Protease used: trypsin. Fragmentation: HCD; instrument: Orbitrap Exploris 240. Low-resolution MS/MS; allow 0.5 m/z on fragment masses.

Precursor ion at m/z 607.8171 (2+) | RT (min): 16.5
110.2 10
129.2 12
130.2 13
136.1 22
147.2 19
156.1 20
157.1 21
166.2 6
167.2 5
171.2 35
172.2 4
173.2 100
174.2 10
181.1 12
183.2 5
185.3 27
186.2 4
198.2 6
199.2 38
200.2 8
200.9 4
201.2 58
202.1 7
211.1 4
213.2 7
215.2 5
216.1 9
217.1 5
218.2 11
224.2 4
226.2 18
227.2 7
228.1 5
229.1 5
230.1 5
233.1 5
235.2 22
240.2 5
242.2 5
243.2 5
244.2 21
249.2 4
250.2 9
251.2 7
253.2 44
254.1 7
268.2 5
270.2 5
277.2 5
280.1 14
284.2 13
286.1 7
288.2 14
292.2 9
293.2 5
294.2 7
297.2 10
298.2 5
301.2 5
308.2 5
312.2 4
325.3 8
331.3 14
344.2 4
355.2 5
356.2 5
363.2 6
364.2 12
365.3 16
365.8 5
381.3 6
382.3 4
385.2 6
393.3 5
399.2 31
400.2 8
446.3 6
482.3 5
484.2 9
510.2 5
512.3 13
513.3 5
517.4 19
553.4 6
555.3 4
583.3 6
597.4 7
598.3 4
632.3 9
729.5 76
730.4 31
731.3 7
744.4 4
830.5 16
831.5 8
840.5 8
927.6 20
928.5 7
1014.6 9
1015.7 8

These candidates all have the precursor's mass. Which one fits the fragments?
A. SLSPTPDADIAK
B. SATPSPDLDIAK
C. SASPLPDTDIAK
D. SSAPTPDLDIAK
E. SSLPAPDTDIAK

The peptide is SLSPTPDADIAK (A).

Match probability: 0.99
Identified fragments: y1 +K 147.2, y2 +A 218.2, y3 +I 331.3, y4 +D 446.3, y5 +A 517.4, y6 +D 632.3, y7 +P 729.5, y7(2+) 365.3, y8 +T 830.5, y9 +P 927.6, y10 +S 1014.6, b2 +SL 201.2, b3 +S 288.2, b4 +P 385.2, y1-H2O 129.2, y1-NH3 130.2, b2-H2O 183.2, b3-H2O 270.2, a2 173.2, y7 isotope 730.4, y8 isotope 831.5, y9 isotope 928.5